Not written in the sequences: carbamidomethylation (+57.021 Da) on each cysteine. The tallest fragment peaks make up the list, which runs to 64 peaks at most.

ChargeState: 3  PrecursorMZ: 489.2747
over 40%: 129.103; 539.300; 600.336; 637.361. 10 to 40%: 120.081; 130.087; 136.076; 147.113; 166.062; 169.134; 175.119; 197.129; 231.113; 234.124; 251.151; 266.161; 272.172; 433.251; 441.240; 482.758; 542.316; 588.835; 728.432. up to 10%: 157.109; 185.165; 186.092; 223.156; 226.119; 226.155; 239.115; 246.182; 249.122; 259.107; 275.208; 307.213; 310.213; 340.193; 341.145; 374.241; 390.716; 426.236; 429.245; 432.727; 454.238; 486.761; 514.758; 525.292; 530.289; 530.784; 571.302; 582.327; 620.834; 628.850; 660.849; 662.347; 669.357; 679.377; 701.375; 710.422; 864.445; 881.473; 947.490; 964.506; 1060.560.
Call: KPVIM[+15.9949]TTHGGRPR (confident)
PTMs: oxidation on M5
Calculated mass: 1464.7984 Da
Explained intensity: 35%
Cleavages seen: 10 of 12
Protein: Citrate lyase alpha chain (citF, Q73M78)
Protein positions: 129-141
Observed mass: 1464.802 Da
Stretches of unproven order: G9-R11
Marked peaks:
mz,ion
175.12,y1
272.17,y2
542.32,y5
679.38,y6
340.19,y6 2+
390.72,y7 2+
881.47,y8
441.24,y8 2+
514.76,y9 2+
571.30,y10 2+
620.83,y11 2+
669.36,y12 2+
226.16,b2
157.11,y1-H2O
525.29,y5-NH3
662.35,y6-NH3
864.45,y8-NH3
432.73,y8-NH3 2+
964.51,y9-CH4SO
482.76,y9-CH4SO 2+
539.30,y10-CH4SO 2+
588.84,y11-CH4SO 2+
637.36,y12-CH4SO 2+
660.85,y12-NH3 2+
307.21,b3-H2O
454.24,b8-NH3 2+

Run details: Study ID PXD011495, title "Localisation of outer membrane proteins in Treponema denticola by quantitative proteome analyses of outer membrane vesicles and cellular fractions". The biological material was derived from Treponema denticola ATCC 35405. Sample conditions: strain: ATCC 35405. Protease: trypsin. Fragmentation by HCD; spectra measured on Q Exactive.